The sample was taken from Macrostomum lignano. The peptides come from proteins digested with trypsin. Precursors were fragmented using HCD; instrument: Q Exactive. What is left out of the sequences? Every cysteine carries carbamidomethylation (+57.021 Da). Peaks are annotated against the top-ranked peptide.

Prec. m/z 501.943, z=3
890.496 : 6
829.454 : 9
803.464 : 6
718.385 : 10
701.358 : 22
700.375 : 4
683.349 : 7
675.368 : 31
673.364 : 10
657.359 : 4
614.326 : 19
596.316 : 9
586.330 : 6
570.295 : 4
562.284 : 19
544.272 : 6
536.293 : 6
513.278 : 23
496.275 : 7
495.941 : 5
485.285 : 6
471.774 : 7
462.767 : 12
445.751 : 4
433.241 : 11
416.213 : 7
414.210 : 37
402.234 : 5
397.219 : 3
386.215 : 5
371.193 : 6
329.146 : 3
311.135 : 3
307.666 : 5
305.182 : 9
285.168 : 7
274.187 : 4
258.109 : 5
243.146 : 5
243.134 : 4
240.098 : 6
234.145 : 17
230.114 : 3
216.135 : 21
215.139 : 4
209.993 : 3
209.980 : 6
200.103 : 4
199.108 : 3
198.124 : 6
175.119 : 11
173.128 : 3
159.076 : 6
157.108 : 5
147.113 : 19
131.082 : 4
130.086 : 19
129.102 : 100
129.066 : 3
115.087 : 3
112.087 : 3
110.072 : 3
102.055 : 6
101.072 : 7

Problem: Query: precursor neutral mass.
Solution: 1502.807 Da. Working: subtract the proton mass 1.00728 from the m/z, then multiply by 3.

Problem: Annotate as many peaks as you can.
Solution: 147.113 (y1), 234.145 (y2), 305.182 (y3), 433.241 (y4), 562.284 (y5), 675.368 (y6), 803.464 (y7), 402.234 (y7(2+)), 890.496 (y8), 445.751 (y8(2+)), 496.275 (y9(2+)), 285.168 (b2), 414.210 (b3), 513.278 (b4), 614.326 (b5), 307.666 (b5(2+)), 701.358 (b6), 829.454 (b7), 471.774 (b8(2+)), 536.293 (b9(2+)), 129.102 (y1-H2O), 130.086 (y1-NH3), 216.135 (y2-H2O), 416.213 (y4-NH3), 544.272 (y5-H2O), 657.359 (y6-H2O), 596.316 (b5-H2O), 683.349 (b6-H2O), 462.767 (b8-H2O(2+)), 386.215 (a3), 485.285 (a4), 586.330 (a5), 673.364 (a6), 495.941 (p-H2O(3+)), 131.082 (int(AS-CO)), 159.076 (int(AS)), 200.103 (int(QA)), 215.139 (int(LE-CO)), 230.114 (int(QE-CO)), 240.098 (int(QE-H2O)), 243.134 (int(LE)), 258.109 (int(QE)), 311.135 (int(EQA-H2O)), 329.146 (int(EQA)), 371.193 (int(LEQ)), 101.072 (imm Q), 102.055 (imm E), 112.087 (imm R-NH3)

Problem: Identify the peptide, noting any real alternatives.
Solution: RQEVTSKLEQASK (prob. 99%)

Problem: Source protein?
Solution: Tropomyosin (A0A1I8H8N3), residues 155 to 167; number of other genes with the same peptide: 4.

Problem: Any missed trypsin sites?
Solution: Missed sites: 2, after R1 and K7.

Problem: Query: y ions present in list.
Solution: y1, y2, y3, y4, y5, y6, y7, y8 and y9.